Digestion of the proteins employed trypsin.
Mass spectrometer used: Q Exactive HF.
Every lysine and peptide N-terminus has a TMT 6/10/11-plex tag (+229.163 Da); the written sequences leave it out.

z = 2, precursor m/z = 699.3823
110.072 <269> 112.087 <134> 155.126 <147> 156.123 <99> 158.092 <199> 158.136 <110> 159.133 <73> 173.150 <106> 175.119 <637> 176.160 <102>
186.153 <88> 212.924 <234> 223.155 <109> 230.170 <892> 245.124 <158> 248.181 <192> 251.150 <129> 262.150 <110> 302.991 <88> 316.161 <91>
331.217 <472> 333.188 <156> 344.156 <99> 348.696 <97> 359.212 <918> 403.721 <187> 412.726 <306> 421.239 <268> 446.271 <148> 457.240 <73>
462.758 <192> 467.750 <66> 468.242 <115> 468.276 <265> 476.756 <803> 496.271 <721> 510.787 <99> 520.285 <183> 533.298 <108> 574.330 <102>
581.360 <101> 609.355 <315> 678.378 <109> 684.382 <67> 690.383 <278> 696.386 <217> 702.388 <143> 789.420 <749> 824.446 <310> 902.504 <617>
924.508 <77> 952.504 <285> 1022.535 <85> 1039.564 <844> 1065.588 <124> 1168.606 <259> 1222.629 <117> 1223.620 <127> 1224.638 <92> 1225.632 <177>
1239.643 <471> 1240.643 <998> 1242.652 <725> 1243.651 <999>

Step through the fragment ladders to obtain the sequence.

The 2+ precursor ion, m/z 699.3823, has neutral mass 1396.750 Da.

The y series goes from the C-terminus, and its starting value is water plus a proton (19.018):
y1 175.119: +156.101 = R
y2 262.150: +87.031 = S
y3 333.188: +71.038 = A
y4 446.271: +113.083 = L/I
y5 574.330: +128.059 = Q
y6 702.388: +128.058 = Q
y7 789.420: +87.032 = S
y8 902.504: +113.084 = L/I
y9 1039.564: +137.060 = H
The whole peptide (MH+) lies 358.19 above the last y ion, matching E with the terminal +229.16

Starting from a proton (1.007), the b series reads from the N-terminus:
b1 359.212: +358.205 = E with the terminal +229.16
b2 496.271: +137.059 = H
b3 609.355: +113.084 = L/I
b4 696.386: +87.031 = S
b5 824.446: +128.060 = Q
b6 952.504: +128.058 = Q
b7 1065.588: +113.084 = L/I
Delta mass, final b ion to full peptide (MH+ minus water): 314.16 = a stretch that the mass alone does not identify

With a calculated mass of 1396.763 Da, EHLSQQIASR is the matched peptide. Caveat: nothing in these steps tells L from I.

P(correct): 99%
Fragment matches:
175.12,y1
262.15,y2
333.19,y3
446.27,y4
574.33,y5
702.39,y6
789.42,y7
902.50,y8
1039.56,y9
520.29,y9++
359.21,b1
496.27,b2
609.36,b3
696.39,b4
824.45,b5
412.73,b5++
952.50,b6
476.76,b6++
1065.59,b7
533.30,b7++
158.09,y1-NH3
245.12,y2-NH3
316.16,y3-NH3
684.38,y6-H2O
1022.54,y9-NH3
678.38,b4-H2O
403.72,b5-H2O++
467.75,b6-H2O++
468.24,b6-NH3++
331.22,a1
468.28,a2
581.36,a3
924.51,a6
690.38,precursor-H2O++
223.16,internal HL-CO
251.15,internal HL
344.16,internal SQQ
457.24,internal LSQQ
110.07,Imm-H
112.09,Imm-R-NH3
230.17,cleaved tag